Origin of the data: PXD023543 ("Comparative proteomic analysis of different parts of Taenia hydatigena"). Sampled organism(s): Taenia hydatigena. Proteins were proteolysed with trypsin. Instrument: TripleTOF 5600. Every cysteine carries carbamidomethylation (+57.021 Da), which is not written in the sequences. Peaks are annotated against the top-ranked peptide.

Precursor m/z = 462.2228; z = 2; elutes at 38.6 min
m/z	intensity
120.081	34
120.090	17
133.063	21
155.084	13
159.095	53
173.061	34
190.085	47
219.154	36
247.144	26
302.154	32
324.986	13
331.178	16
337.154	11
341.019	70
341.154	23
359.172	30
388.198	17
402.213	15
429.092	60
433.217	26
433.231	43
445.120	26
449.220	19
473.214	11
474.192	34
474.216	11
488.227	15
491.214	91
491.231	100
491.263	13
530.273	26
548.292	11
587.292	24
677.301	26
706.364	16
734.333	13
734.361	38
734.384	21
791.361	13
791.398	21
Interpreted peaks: y1 +N (133.06), y2 +G (190.09), y3 +F (337.15), y5 +PG (491.23), y6 +W (677.30), b2 +FV (247.14), b3 +W (433.22), b4 +P (530.27), b5 +G (587.29), b6 +F (734.36), b7 +G (791.40), y5-NH3 (474.19), internal PGFG (359.17), internal WPGF (488.23), F immonium (120.08)
Putative peptide: FVWPGFGN (very strong)
Monoisotopic mass: 922.4337 Da
Precursor error: -2.9 ppm
Intensity explained: 41%
Backbone bonds with an ion: 6 of 7